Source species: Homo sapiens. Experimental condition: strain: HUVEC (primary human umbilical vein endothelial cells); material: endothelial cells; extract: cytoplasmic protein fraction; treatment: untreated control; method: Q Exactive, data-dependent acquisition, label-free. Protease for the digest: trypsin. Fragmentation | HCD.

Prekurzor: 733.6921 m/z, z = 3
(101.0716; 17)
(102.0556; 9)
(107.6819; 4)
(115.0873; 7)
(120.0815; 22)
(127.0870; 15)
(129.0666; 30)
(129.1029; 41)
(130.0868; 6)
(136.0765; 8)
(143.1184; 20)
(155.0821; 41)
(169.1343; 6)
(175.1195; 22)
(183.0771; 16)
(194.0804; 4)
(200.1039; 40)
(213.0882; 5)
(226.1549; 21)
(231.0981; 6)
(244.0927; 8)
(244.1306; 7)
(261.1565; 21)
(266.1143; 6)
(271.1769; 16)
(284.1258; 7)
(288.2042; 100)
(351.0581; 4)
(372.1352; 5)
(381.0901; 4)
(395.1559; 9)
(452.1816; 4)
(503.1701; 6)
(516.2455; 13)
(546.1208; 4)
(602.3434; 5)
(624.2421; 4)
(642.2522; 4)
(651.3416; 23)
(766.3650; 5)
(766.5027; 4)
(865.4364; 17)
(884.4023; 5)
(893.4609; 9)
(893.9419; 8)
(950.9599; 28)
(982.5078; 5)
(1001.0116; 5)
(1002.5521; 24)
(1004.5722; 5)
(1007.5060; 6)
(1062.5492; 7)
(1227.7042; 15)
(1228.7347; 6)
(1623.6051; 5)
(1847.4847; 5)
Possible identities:
* GAAVDEYFRQ(+0.98)PVVDTFDIR [90%]
Molecular formula: C99H147N25O32; Error: -4.5 ppm; Explained intensity: 46%; Species: Homo sapiens; Precursor neutral mass: 2198.054 Da; Order taken from the database: G1-A2, E6-V12, T15-D17
Fragment annotation:
mz,ion
175.1195,y1
288.2042,y2
651.3416,y5
766.3650,y6
865.4364,y7
893.4609,y14++
950.9599,y15++
129.0666,b2
200.1039,b3
271.1769,y2-NH3
101.0716,a2
102.0556,E immonium
120.0815,F immonium
136.0765,Y immonium